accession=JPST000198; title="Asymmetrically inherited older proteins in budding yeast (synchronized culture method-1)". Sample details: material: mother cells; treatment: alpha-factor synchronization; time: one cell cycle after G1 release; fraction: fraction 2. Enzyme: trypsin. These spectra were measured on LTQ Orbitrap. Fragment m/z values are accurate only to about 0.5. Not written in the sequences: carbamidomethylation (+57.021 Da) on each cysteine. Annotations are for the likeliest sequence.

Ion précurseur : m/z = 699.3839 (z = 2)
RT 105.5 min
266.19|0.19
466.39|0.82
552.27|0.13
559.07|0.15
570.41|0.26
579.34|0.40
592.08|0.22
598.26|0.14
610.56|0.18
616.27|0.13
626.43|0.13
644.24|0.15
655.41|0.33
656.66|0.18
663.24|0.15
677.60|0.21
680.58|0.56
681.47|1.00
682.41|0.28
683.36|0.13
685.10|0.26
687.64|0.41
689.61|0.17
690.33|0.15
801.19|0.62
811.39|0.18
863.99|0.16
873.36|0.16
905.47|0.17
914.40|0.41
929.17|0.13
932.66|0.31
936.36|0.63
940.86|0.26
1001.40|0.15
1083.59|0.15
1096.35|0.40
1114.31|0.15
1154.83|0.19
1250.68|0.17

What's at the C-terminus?
K (lysine).

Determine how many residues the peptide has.
12 amino acid residues.

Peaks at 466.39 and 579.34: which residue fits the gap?
Observed difference: 112.95. Matching residue: leucine or isoleucine (L/I). Residue mass: 113.08.

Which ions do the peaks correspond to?
266.19: y2; 466.39: y4; 579.34: y5; 936.36: y8; 1083.59: y9; 1154.83: y10; 932.66: b8; 1250.68: y11-H2O; 559.07: b5-H2O; 914.40: b8-H2O; 1001.40: b9-H2O; 690.33: precursor-H2O 2+

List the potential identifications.
ENAFDEIISILK(+6.02)
Confidence: 0.99
Not ruled out: none found

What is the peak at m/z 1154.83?
The peak at m/z 1154.83 is assigned to y10, which represents the last 10 residues (AFDEIISILK), charge 1+.

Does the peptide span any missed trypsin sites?
Zero.

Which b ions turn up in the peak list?
b8.